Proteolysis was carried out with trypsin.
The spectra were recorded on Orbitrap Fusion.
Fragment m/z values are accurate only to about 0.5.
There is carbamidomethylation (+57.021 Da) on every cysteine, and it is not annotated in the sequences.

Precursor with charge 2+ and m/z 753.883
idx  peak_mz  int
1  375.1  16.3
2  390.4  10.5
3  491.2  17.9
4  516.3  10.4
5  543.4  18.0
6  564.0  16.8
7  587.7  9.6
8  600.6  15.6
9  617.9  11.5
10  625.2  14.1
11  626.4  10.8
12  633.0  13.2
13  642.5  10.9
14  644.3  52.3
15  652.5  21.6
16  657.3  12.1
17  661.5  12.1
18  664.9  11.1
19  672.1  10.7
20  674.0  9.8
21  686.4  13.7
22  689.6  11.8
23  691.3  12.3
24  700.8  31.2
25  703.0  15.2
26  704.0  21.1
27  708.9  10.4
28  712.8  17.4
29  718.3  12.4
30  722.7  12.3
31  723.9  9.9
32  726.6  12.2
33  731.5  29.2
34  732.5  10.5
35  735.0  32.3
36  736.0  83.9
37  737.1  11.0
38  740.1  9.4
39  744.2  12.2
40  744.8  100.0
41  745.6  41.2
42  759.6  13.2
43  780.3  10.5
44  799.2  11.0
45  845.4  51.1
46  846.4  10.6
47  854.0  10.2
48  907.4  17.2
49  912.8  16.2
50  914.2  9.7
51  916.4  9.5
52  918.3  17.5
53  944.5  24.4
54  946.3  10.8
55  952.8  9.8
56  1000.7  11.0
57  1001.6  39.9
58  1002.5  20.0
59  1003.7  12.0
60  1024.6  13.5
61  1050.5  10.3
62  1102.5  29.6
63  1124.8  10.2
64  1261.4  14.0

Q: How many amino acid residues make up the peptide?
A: 16 residues in total.

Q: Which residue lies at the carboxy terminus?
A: R, arginine.

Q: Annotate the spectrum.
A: y3 +EAR (375.1), y6 +VGL (644.3), y9 +SGG (845.4), y10 +V (944.5), y11 +G (1001.6), y12 +T (1102.5), precursor-H2O 2+ (744.8), y9 M+1 (846.4), y11 M+1 (1002.5)

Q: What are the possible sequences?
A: GSIM[Oxidation]TGVSGGVGLEAR
Match confidence: very strong
Other contenders: -

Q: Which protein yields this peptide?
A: Uncharacterized protein (KP509_01G069000, A0A8T2VLQ6), residues 98 to 113.

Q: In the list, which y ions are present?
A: y3, y6, y9, y10, y11 and y12.

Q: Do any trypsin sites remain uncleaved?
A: Count: 0.